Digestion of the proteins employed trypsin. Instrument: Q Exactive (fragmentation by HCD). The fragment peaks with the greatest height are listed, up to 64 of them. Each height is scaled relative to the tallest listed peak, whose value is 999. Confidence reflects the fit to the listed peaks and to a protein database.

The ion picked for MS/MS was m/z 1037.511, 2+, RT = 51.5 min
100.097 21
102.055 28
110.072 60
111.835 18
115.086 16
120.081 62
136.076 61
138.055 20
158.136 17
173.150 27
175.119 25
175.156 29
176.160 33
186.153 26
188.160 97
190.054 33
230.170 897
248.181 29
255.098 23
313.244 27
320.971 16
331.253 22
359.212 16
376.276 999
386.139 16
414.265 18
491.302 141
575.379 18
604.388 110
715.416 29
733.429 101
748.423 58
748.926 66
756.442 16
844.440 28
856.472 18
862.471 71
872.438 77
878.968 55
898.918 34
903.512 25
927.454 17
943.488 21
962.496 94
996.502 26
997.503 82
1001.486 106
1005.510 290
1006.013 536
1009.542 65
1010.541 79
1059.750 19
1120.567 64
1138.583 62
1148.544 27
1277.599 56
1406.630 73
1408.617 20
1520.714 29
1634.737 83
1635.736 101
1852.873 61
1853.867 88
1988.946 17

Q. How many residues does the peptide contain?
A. Length: 12 residues.

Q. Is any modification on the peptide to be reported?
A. Yes, the peptide bears acetylation on the N-terminus, oxidation on M1, a TMT 6/10/11-plex tag on K5 and a TMT 6/10/11-plex tag on K12.

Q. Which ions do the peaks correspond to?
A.
immonium E 102.055
immonium F 120.081
b1 190.054
whole tag 230.170
b2-CH4SO 255.098
y1 376.276
b3-CH4SO 386.139
y2 491.302
y3 604.388
y4-H2O 715.416
y4 733.429
y8++ 748.423
y8++ isotope 748.926
y5 862.471
b5-CH4SO 872.438
b6-CH4SO 1001.486
parent-CH4SO++ 1005.510
parent-CH4SO++ isotope 1006.013
y6 1009.542
y6 isotope 1010.541
y7-H2O 1120.567
y7 1138.583
b7-CH4SO 1148.544
b8-CH4SO 1277.599
b9-CH4SO 1406.630
b11-CH4SO 1634.737
b11-CH4SO isotope 1635.736

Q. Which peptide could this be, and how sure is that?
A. (ac)-M(ox)EMEK(tmt)EFEEIDK(tmt)
Confidence: probable
Runners-up: (ac)-MEM(ox)EK(tmt)EFEEIDK(tmt), outside chance

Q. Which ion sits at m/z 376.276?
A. The ion y1 gives the peak at m/z 376.276; it corresponds to the last residue (K), charge 1+.

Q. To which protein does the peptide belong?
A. Tyrosine-protein phosphatase non-receptor type 1 (Ptpn1, P35821), residues 1 to 12.

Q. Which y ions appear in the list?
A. y1, y2, y3, y4, y5, y6, y7 and y8.